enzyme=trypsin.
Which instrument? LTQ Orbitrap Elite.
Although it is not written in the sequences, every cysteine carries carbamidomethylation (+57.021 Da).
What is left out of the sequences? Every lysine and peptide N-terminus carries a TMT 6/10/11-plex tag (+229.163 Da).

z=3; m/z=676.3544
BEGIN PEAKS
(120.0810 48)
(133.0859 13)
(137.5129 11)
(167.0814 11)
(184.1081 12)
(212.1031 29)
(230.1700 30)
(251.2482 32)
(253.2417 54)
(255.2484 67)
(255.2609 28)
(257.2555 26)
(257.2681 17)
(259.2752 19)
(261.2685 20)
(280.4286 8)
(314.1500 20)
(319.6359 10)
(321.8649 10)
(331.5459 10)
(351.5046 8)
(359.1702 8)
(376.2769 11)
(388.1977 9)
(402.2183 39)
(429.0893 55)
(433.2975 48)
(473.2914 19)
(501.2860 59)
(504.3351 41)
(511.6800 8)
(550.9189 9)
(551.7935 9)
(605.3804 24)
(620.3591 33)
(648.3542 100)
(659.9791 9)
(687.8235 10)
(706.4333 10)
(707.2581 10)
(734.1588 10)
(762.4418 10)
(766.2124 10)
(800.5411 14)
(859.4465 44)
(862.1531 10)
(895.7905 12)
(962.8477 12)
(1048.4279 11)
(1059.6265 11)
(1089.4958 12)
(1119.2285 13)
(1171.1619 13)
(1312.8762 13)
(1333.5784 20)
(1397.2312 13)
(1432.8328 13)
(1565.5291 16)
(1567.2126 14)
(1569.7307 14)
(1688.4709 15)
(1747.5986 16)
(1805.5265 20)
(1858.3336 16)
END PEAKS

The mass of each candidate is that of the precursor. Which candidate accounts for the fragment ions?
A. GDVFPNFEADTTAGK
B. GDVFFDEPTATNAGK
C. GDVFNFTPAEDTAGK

The answer is A, GDVFPNFEADTTAGK.

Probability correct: 99%
Peaks accounted for: 120.0810 imm(F), 230.1700 tag ion, 359.1702 int. FPN, 376.2769 y1, 402.2183 b2, 433.2975 y2, 473.2914 a3, 501.2860 b3, 504.3351 y3, 605.3804 y4, 620.3591 a4, 648.3542 b4, 706.4333 y5, 859.4465 b6